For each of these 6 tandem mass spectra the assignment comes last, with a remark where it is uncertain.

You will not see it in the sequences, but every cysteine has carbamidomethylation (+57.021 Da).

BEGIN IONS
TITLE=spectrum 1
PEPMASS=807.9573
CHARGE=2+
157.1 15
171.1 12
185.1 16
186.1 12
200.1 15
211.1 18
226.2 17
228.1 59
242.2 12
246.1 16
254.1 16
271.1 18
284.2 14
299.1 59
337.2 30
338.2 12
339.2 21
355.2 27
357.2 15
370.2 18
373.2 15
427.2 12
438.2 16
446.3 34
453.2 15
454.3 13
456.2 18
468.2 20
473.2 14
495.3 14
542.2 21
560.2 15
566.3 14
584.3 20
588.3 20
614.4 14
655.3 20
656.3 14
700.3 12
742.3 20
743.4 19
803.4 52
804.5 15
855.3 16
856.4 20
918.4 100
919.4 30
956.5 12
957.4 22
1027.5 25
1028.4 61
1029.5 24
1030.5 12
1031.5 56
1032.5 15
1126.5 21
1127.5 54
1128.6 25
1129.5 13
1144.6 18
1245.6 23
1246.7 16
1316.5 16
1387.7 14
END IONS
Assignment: VQAATLIN[Deamidated]SQAASLVK (0.80) / VQAATLINSQ[Deamidated]AASLVK (0.15)
Peak labels (first sequence):
ion	m/z
a2	200.1
b2-NH3	211.1
b2	228.1
y2	246.1
a3	271.1
b3	299.1
b4	370.2
y4	446.3
b5-H2O	453.2
b6-H2O	566.3
b6	584.3
y6	588.3
y8	803.4
y8 M+1	804.5
y9	918.4
y9 M+1	919.4
b10	1027.5
y10	1031.5
y10 M+1	1032.5
y11	1144.6
y12	1245.6
y12 M+1	1246.7
y14	1387.7

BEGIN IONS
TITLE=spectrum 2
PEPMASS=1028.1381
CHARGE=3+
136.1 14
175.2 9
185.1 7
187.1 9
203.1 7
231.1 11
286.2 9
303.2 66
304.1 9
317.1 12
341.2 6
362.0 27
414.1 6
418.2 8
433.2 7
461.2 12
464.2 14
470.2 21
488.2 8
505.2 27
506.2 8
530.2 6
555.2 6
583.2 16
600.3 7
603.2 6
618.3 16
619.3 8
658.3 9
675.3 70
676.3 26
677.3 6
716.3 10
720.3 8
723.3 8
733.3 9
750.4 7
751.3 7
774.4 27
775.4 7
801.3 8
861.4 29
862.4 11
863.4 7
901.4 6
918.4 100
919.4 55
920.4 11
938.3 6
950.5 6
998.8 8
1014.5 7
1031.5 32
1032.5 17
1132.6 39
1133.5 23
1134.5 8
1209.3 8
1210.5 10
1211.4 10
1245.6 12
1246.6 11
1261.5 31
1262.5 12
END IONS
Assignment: DDMVSN[Deamidated]GYTNIFSNDYLTLGSVGISDQR (0.85) / something else (0.15)
Peak labels:
ion	m/z
immonium Y	136.1
y1	175.2
a2	203.1
b2	231.1
y2-NH3	286.2
y2	303.2
b3	362.0
y3	418.2
b4	461.2
y4-NH3	488.2
y4	505.2
y4 M+1	506.2
b5-H2O	530.2
y5-H2O	600.3
y5	618.3
y5 M+1	619.3
y6-NH3	658.3
y6	675.3
y6 M+1	676.3
b7	720.3
y7	774.4
y7 M+1	775.4
y8	861.4
y8 M+1	862.4
y9-NH3	901.4
y9	918.4
y10-NH3	1014.5
y10	1031.5
y10 M+1	1032.5
y11	1132.6
y11 M+1	1133.5
y22++	1210.5
b11	1211.4
y12	1245.6
y12 M+1	1246.6

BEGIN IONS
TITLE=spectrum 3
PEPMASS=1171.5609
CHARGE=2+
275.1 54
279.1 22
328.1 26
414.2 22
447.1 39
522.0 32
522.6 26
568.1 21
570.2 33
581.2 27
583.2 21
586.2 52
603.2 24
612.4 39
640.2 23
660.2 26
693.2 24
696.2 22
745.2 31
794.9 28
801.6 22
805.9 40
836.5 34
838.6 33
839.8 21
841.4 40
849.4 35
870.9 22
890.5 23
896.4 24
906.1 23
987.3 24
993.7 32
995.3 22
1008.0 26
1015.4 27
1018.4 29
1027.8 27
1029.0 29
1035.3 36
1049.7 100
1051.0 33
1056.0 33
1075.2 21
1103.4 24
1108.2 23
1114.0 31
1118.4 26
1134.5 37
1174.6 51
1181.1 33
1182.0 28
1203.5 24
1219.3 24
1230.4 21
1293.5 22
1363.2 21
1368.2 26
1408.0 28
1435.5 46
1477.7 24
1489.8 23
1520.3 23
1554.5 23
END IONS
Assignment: none found

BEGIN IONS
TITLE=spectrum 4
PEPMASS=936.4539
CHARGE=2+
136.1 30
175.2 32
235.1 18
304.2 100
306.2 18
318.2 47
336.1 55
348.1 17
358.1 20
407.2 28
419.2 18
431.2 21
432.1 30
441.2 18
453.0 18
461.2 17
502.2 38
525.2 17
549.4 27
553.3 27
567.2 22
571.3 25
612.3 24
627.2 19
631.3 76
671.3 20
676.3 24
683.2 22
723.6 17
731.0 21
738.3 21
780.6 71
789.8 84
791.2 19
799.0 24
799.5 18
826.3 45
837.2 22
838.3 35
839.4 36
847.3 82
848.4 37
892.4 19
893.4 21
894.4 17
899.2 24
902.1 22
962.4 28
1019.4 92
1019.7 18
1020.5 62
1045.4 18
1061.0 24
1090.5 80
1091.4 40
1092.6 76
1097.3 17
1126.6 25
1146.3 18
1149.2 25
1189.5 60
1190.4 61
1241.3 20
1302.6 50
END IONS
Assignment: YATYALVAGN[Deamidated]TDVLDER (0.95)
Peak labels:
ion	m/z
y1	175.2
b2	235.1
y2	304.2
b3-H2O	318.2
b3	336.1
y3	419.2
y5	631.3
b6	683.2
y7	847.3
y7 M+1	848.4
b9-H2O	892.4
y8	962.4
y9	1019.4
y10	1090.5
y10 M+1	1091.4
b11	1126.6
y11	1189.5
y12	1302.6

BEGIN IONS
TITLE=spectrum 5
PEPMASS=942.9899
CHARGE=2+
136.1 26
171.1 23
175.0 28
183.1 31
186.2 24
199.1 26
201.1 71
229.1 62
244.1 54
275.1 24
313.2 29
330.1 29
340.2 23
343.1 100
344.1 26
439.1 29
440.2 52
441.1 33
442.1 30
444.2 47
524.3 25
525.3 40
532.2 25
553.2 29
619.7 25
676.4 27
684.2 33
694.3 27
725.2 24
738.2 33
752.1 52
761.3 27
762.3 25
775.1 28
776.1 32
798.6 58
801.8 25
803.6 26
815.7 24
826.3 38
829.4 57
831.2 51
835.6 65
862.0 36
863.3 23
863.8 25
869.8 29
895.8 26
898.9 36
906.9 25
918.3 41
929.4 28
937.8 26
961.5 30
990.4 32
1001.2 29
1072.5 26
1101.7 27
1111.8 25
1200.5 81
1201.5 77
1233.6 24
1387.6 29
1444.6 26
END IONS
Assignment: DLNVPLN[Deamidated]NLGTGGFIDPK (0.35) / DLNVPLNN[Deamidated]LGTGGFIDPK (0.25) / something else (0.40)
Peak labels (first sequence):
ion	m/z
a2	201.1
b2	229.1
y2	244.1
b3	343.1
y6	676.4
y16++	829.4
y12	1233.6

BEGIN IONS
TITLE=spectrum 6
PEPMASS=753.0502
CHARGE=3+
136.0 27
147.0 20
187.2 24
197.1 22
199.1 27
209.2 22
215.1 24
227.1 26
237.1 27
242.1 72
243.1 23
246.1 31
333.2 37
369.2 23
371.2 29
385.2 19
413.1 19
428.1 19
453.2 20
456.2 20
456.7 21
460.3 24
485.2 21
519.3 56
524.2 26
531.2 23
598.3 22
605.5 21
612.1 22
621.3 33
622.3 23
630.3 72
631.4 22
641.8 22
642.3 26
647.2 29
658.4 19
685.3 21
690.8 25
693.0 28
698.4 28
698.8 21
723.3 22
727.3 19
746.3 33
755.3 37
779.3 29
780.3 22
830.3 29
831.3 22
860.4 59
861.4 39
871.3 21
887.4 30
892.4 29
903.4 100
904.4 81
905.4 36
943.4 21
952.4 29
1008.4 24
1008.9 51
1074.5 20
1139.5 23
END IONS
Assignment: no confident match

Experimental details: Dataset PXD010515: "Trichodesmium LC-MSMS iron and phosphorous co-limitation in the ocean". Biological source: Trichodesmium erythraeum IMS101. Sample conditions: strain: IMS101. Proteolysis was carried out with trypsin. The data come from Orbitrap Fusion. The fragment scans are low resolution (about ±0.5 m/z).